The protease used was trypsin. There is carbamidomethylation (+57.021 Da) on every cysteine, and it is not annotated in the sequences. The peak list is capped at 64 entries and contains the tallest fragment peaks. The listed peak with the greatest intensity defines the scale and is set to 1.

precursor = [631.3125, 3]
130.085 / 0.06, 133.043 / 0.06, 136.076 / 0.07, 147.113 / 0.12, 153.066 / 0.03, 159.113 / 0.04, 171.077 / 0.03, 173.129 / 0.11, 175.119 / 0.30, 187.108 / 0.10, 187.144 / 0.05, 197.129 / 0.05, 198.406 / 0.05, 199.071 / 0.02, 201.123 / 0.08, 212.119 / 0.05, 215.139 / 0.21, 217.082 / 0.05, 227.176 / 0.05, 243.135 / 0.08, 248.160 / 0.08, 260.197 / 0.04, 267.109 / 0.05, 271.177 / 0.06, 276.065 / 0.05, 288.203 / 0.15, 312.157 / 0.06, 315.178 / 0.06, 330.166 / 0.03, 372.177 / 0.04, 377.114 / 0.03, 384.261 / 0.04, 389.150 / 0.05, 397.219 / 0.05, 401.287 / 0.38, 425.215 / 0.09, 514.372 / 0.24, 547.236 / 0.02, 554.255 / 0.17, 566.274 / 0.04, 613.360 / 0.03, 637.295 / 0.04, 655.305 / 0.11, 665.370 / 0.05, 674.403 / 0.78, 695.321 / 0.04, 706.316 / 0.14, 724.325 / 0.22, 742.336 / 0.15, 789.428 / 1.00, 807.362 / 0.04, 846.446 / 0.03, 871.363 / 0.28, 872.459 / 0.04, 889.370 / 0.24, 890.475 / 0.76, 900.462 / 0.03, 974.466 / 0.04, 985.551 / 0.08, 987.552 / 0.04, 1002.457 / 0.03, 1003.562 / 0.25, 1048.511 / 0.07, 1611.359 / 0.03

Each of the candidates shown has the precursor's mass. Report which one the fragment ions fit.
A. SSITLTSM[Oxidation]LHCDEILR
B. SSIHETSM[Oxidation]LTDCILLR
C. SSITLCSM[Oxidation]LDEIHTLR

Answer: B (SSIHETSM[Oxidation]LTDCILLR). Count the b and y ions that match: 3 for A, 14 for B and 2 for C.

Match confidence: very high, 99%
Fragment assignments: y1 = 175.119, y2 = 288.203, y3 = 401.287, y4 = 514.372, y5 = 674.403, y6 = 789.428, y7 = 890.475, y8 = 1003.562, b4 = 425.215, b5 = 554.255, b6 = 655.305, b7 = 742.336, b8 = 889.370, b9 = 1002.457, y2-NH3 = 271.177, y3-NH3 = 384.261, y7-H2O = 872.459, y8-H2O = 985.551, b6-H2O = 637.295, b7-H2O = 724.325, b8-H2O = 871.363, a4 = 397.219, a9 = 974.466, int(SI-CO) = 173.129, int(LT-CO) = 187.144, int(LT-H2O) = 197.129, int(TD-H2O) = 199.071, int(SI) = 201.123, int(LT) = 215.139, int(TD) = 217.082, int(IL) = 227.176, int(HE) = 267.109, int(DC) = 276.065, int(LTD-H2O) = 312.157, int(LTD) = 330.166, int(TDC) = 377.114, int(DCI) = 389.150, imm C(cam) = 133.043